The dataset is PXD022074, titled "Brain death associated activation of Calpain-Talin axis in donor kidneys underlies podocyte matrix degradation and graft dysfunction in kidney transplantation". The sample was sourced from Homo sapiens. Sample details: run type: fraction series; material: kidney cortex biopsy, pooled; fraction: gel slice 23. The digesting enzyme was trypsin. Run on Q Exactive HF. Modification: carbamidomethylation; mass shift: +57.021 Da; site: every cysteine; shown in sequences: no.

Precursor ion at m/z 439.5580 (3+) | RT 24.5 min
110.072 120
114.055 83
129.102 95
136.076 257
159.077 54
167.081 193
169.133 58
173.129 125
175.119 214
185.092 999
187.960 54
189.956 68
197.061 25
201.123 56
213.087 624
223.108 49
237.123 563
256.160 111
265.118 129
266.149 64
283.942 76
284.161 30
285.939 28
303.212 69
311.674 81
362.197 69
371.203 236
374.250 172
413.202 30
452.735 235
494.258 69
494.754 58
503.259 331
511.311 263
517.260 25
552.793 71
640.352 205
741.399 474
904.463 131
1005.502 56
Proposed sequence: [+26.0157]-DAVTYTEHAKR
ID confidence: good, 85%
Calculated mass: 1315.6521 Da | Mass error: +0.1 ppm | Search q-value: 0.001 | From protein: Histone H4 (H4C1, P62805) | Residues: 69-79 | Stretches of unproven order: D1-A2
Assignments: immonium H 110.072, a1 114.055, immonium Y 136.076, int(VT-CO) 173.129, y1 175.119, a2 185.092, int(VT) 201.123, b2 213.087, int(TY-CO) 237.123, y4²⁺ 256.160, int(TY) 265.118, a3 284.161, y2 303.212, y5-H2O²⁺ 311.674, y6-H2O²⁺ 362.197, y6²⁺ 371.203, y3 374.250, b4 413.202, y7²⁺ 452.735, y8-H2O²⁺ 494.258, y8²⁺ 503.259, y4 511.311, y9²⁺ 552.793, y5 640.352, y6 741.399, y7 904.463, y8 1005.502